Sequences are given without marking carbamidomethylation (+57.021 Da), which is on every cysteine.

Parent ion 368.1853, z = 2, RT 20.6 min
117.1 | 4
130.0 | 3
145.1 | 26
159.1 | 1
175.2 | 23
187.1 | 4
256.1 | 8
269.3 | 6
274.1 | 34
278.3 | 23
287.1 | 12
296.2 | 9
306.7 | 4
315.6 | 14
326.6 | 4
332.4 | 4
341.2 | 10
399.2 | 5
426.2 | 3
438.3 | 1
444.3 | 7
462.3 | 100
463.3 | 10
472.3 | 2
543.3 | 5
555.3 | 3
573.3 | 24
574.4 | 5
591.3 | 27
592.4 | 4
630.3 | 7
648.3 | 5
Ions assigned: a2 117.1 | b2 145.1 | y1 175.2 | b3-H2O 256.1 | b3 274.1 | y5-H2O++ 287.1 | y5++ 296.2 | y6-H2O++ 315.6 | y4 462.3 | y4 isotope 463.3 | b6-H2O 543.3 | y5-H2O 573.3 | y5-H2O isotope 574.4 | y5 591.3 | y5 isotope 592.4 | y6-H2O 630.3 | y6 648.3
Possible sequences:
- SGETSVR (confident, 98%)
Molecular formula: C28H50N10O13
Calculated monoisotopic mass: 734.3559 Da
Mass error: +0.2 ppm
Bond coverage: 4 of 6
Organism: Homo sapiens
Precursor neutral mass: 734.356 Da
Residues the ladder does not order: T4-V6

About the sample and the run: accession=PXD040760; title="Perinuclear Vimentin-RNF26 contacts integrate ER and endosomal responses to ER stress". The sample material stems from Homo sapiens. Experimental condition: material: gel band from GST pull-down; extract: in-gel tryptic digest of silver-stained SDS-PAGE band. Proteins were subjected to digestion with trypsin. Fragment spectra were generated by CID and measured on LTQ FT Ultra. Low-resolution MS/MS; allow 0.5 m/z on fragment masses.